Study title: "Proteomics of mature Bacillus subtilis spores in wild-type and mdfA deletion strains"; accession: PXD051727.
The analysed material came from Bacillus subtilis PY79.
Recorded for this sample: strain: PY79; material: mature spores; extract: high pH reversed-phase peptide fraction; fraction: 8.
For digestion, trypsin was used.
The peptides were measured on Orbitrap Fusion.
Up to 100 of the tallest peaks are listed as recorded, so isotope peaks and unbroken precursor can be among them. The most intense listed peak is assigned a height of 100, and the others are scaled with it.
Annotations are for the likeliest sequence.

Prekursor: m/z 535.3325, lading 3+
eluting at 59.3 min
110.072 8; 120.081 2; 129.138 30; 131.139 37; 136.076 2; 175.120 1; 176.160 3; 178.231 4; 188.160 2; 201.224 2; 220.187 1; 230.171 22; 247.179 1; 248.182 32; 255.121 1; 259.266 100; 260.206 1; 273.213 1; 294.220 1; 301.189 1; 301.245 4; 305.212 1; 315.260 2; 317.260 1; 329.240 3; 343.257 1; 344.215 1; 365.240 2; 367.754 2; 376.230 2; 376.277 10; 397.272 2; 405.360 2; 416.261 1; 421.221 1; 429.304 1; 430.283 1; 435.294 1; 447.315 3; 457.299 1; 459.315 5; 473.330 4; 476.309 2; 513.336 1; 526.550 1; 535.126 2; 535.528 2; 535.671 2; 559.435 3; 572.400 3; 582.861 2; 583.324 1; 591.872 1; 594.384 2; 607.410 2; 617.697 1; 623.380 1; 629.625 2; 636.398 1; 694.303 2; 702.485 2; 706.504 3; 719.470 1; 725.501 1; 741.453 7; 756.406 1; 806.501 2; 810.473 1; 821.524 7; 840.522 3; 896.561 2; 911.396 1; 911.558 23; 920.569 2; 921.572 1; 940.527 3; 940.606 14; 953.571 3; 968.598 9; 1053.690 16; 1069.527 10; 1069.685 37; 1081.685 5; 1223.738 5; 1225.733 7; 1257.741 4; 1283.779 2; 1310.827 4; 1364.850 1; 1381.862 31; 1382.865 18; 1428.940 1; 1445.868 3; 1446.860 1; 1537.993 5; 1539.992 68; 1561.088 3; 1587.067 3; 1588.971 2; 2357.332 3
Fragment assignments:
* 120.081 = immonium F
* 129.138 = reporter ion
* 131.139 = reporter ion
* 230.171 = tag ion
* 294.220 = b(1)++
* 367.754 = b(2)++
* 376.277 = y(1)+
* 459.315 = y(2)-CH4SO+
* 559.435 = a(1)+
* 572.400 = y(3)-CH4SO+
* 636.398 = y(3)+
* 706.504 = a(2)+
* 719.470 = y(4)-CH4SO+
* 806.501 = y(5)-CH4SO+
* 821.524 = b(3)+
* 940.606 = a(4)+
* 953.571 = y(6)-CH4SO+
* 968.598 = b(4)+
* 1053.690 = a(5)+
* 1081.685 = b(5)+
Proposed peptide: (+229.16)-K(+229.16)FSFIM(+15.99)K(+229.16)
Confidence: probable
PTMs: a TMT 6/10/11-plex tag on the N-terminus, a TMT 6/10/11-plex tag on K1, oxidation on M6 and a TMT 6/10/11-plex tag on K7
Chemical formula: C68[13C]12H129N12[15N]3O16S
Precursor mass error: -1.2 ppm
Share of listed intensity explained: 27%
Bonds covered: 6 of 6
Protein: Putative 8-oxo-dGTP diphosphatase YtkD (ytkD, O35013)
Residues: 134-140
Precursor neutral mass: 1602.976 Da
Residues whose order the peaks leave open: none